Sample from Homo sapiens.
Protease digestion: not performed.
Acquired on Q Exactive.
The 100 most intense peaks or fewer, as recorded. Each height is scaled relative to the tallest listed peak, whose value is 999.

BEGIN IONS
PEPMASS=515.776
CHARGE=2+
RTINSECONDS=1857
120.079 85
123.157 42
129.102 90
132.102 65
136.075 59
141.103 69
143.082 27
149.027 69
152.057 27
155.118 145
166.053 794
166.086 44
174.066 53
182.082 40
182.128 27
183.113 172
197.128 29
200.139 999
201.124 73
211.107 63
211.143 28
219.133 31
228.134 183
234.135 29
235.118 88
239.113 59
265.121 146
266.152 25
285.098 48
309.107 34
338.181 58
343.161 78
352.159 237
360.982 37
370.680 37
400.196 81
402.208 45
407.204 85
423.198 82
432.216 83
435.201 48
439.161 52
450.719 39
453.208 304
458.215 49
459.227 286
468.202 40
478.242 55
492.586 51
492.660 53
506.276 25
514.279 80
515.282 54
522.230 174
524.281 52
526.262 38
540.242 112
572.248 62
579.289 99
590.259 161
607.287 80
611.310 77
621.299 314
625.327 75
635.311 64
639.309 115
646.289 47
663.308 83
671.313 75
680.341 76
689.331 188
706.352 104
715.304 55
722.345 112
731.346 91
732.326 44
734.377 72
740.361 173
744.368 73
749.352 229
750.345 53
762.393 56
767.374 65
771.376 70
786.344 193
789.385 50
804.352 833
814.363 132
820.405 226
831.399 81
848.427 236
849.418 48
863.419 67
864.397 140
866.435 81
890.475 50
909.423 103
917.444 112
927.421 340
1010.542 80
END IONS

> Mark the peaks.
mz,ion
166.053,y1
201.124,y2-CH4SO
211.143,b2
265.121,y2
450.719,y8-NH3++
459.227,y8++
478.242,y4
590.259,y5-NH3
607.287,y5
689.331,y6-NH3
706.352,y6
820.405,y7
917.444,y8

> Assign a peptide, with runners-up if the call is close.
IPNVEGRVM[+15.9949] - 0.99
Looks chimeric with: NLDVHTSVM[+15.9949]/2 at m/z 516.25, with b2 228.134, b3 343.161, b5 579.289, y7 804.352, b8 866.435